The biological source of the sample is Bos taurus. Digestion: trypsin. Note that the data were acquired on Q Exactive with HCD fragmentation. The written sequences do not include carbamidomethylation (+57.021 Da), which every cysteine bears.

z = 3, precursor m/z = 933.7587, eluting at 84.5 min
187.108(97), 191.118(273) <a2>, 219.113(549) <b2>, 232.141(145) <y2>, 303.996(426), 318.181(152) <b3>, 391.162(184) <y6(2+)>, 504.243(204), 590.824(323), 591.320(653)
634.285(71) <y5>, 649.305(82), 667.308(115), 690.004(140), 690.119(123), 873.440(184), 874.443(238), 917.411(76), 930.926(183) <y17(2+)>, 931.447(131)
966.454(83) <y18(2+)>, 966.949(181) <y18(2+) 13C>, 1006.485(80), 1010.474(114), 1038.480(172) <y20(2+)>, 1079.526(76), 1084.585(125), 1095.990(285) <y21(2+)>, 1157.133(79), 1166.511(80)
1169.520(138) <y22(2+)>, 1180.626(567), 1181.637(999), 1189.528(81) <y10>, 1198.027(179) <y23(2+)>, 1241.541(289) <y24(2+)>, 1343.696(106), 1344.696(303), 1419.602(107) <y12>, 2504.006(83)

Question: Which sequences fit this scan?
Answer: AFVSGFDGSAGTAIVTEEHAAM[Oxidation]WTDGR (99%)

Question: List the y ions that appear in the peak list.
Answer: y2, y5, y6, y10, y12, y17, y18, y20, y21, y22, y23 and y24.

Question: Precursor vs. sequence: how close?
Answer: The theoretical m/z is 933.7608, which gives an error of -2.3 ppm.